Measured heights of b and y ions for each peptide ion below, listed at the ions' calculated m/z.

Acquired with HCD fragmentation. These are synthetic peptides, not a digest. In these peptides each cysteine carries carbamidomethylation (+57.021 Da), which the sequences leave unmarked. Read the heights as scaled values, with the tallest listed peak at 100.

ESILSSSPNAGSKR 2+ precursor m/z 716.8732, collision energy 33
<pre>
(175.119) 8.0 y1,
(217.082) 19.0 b2,
(303.214) 2.0 y2,
(330.166) 30.0 b3,
(365.204) 5.0 y7^2,
(390.246) 1.0 y3,
(408.720) 3.0 y8^2,
(443.250) 5.0 b4,
(447.267) 6.0 y4,
(452.236) 3.0 y9^2,
(495.752) 9.0 y10^2,
(518.305) 4.0 y5,
(530.282) 3.0 b5,
(552.294) 17.0 y11^2,
(608.836) 6.0 y12^2,
(632.347) 3.0 y6,
(652.352) 3.0 y13^2,
(729.400) 54.0 y7,
(816.432) 29.0 y8,
(903.464) 48.0 y9,
(990.496) 100.0 y10,
(1103.580) 38.0 y11,
(1216.664) 2.0 y12
</pre>

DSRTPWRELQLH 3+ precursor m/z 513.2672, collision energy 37
<pre>
(156.077) 100.0 y1,
(203.066) 2.0 b2,
(269.161) 8.0 y2,
(279.138) 2.0 b5^2,
(359.167) 4.0 b3,
(450.228) 3.0 b7^2,
(460.215) 4.0 b4,
(510.303) 1.0 y4,
(514.749) 10.0 b8^2,
(539.793) 4.0 y8^2,
(571.291) 13.0 b9^2,
(590.317) 3.0 y9^2,
(635.320) 55.0 b10^2,
(639.346) 1.0 y5,
(691.862) 12.0 b11^2,
(743.347) 2.0 b6
</pre>

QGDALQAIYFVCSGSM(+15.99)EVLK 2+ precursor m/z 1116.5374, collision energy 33
<pre>
(147.113) 15.0 y1,
(186.087) 15.0 b2,
(260.197) 35.0 y2,
(301.114) 55.0 b3,
(359.265) 15.0 y3,
(372.151) 80.0 b4,
(485.235) 65.0 b5,
(488.308) 15.0 y4,
(613.294) 15.0 b6,
(635.343) 10.0 y5,
(684.331) 55.0 b7,
(722.375) 10.0 y6,
(779.397) 70.0 y7,
(797.415) 30.0 b8,
(866.429) 40.0 y8,
(960.479) 15.0 b9,
(1026.459) 100.0 y9,
(1107.547) 60.0 b10,
(1125.528) 65.0 y10,
(1272.596) 75.0 y11,
(1435.660) 95.0 y12,
(1548.744) 30.0 y13,
(1619.781) 15.0 y14
</pre>

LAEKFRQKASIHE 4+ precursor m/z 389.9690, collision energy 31
<pre>
(148.060) 23.0 y1,
(185.128) 7.0 b2,
(285.119) 47.0 y2,
(342.687) 2.0 y6^2,
(358.214) 2.0 b9^3,
(373.221) 3.0 b6^2,
(398.203) 5.0 y3,
(415.235) 18.0 y10^3,
(458.249) 21.0 y11^3,
(481.928) 100.0 y12^3,
(484.767) 21.0 y8^2,
(485.235) 9.0 y4,
(501.298) 3.0 b8^2,
(536.817) 2.0 b9^2,
(556.273) 12.0 y5,
(558.301) 39.0 y9^2,
(580.333) 7.0 b10^2,
(622.349) 47.0 y10^2,
(684.367) 2.0 y6,
(686.870) 11.0 y11^2
</pre>

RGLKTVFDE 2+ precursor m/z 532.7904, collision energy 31
<pre>
(148.060) 16.0 y1,
(263.087) 34.0 y2,
(278.682) 2.0 b5^2,
(327.214) 4.0 b3,
(328.216) 10.0 b6^2,
(401.750) 19.0 b7^2,
(410.156) 24.0 y3,
(455.309) 19.0 b4,
(459.264) 100.0 b8^2,
(509.224) 5.0 y4,
(556.357) 12.0 b5,
(610.272) 1.0 y5,
(655.425) 47.0 b6,
(738.367) 2.0 y6,
(802.493) 24.0 b7,
(908.472) 2.0 y8,
(917.520) 7.0 b8
</pre>

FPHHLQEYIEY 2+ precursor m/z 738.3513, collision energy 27
<pre>
(182.081) 18.0 y1,
(245.128) 2.0 b2,
(311.124) 22.0 y2,
(380.698) 1.0 b6^2,
(382.187) 3.0 b3,
(424.208) 7.0 y3,
(445.219) 13.0 b7^2,
(519.246) 4.0 b4,
(526.751) 100.0 b8^2,
(583.293) 58.0 b9^2,
(587.271) 2.0 y4,
(616.291) 2.0 y9^2,
(632.330) 8.0 b5,
(647.814) 97.0 b10^2,
(716.314) 1.0 y5,
(760.389) 11.0 b6,
(844.372) 2.0 y6,
(889.432) 23.0 b7,
(1052.495) 62.0 b8,
(1165.579) 72.0 b9,
(1231.574) 2.0 y9,
(1294.621) 14.0 b10
</pre>

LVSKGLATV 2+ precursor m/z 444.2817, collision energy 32
<pre>
(118.086) 52.0 y1,
(213.160) 39.0 b2,
(219.134) 51.0 y2,
(290.171) 3.0 y3,
(300.192) 3.0 b3,
(403.255) 1.0 y4,
(428.287) 2.0 b4,
(460.277) 4.0 y5,
(485.308) 12.0 b5,
(588.372) 8.0 y6,
(598.392) 10.0 b6,
(669.429) 23.0 b7,
(675.404) 100.0 y7,
(770.477) 7.0 b8,
(774.472) 20.0 y8
</pre>

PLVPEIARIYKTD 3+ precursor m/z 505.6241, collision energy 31
<pre>
(211.144) 61.0 b2,
(310.213) 13.0 b3,
(398.222) 3.0 y6^2,
(433.740) 4.0 y7^2,
(490.282) 9.0 y8^2,
(536.308) 5.0 b5,
(554.803) 4.0 y9^2,
(603.330) 100.0 y10^2,
(649.392) 3.0 b6,
(652.864) 23.0 y11^2,
(709.406) 2.0 y12^2,
(720.429) 3.0 b7,
(795.436) 11.0 y6,
(866.473) 14.0 y7,
(979.557) 9.0 y8,
(1108.600) 3.0 y9,
(1205.652) 2.0 y10
</pre>

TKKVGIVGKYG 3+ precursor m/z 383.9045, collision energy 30
<pre>
(230.150) 16.0 b2,
(239.103) 41.0 y2,
(257.671) 2.0 b5^2,
(262.147) 20.0 y5^2,
(314.213) 9.0 b6^2,
(318.689) 2.0 y6^2,
(358.245) 6.0 b3,
(363.747) 2.0 b7^2,
(367.198) 22.0 y3,
(424.219) 100.0 y4,
(456.305) 6.0 b9^2,
(457.313) 9.0 b4,
(460.782) 23.0 y9^2,
(514.335) 15.0 b5,
(523.287) 61.0 y5,
(524.829) 18.0 y10^2,
(627.419) 20.0 b6,
(636.372) 3.0 y6,
(693.393) 10.0 y7,
(726.487) 2.0 b7,
(783.509) 2.0 b8,
(792.461) 7.0 y8,
(920.556) 2.0 y9
</pre>

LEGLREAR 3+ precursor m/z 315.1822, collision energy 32
<pre>
(175.119) 96.0 y1,
(243.134) 3.0 b2,
(246.156) 76.0 y2,
(266.154) 5.0 y4^2,
(322.696) 8.0 y5^2,
(351.206) 100.0 y6^2,
(375.199) 54.0 y3,
(415.728) 80.0 y7^2
</pre>

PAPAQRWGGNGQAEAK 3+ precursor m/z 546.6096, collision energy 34
<pre>
(147.113) 28.0 y1,
(169.097) 40.0 b2,
(218.150) 28.0 y2,
(347.193) 5.0 y3,
(418.230) 8.0 y4,
(546.288) 17.0 y5,
(546.770) 21.0 b11^2,
(587.292) 4.0 y11^2,
(603.310) 5.0 y6,
(651.321) 15.0 y12^2,
(686.839) 27.0 y13^2,
(717.353) 4.0 y7,
(735.366) 100.0 y14^2,
(770.884) 20.0 y15^2,
(774.374) 2.0 y8,
(1017.475) 3.0 y10
</pre>

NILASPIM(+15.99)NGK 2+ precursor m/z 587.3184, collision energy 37
<pre>
(147.113) 3.0 y1,
(204.134) 6.0 y2,
(228.134) 100.0 b2,
(318.177) 24.0 y3,
(338.178) 12.0 y6^2,
(341.218) 40.0 b3,
(381.694) 4.0 y7^2,
(412.255) 4.0 b4,
(465.213) 37.0 y4,
(578.297) 8.0 y5,
(675.349) 65.0 y6,
(762.381) 38.0 y7,
(833.419) 31.0 y8,
(946.503) 26.0 y9
</pre>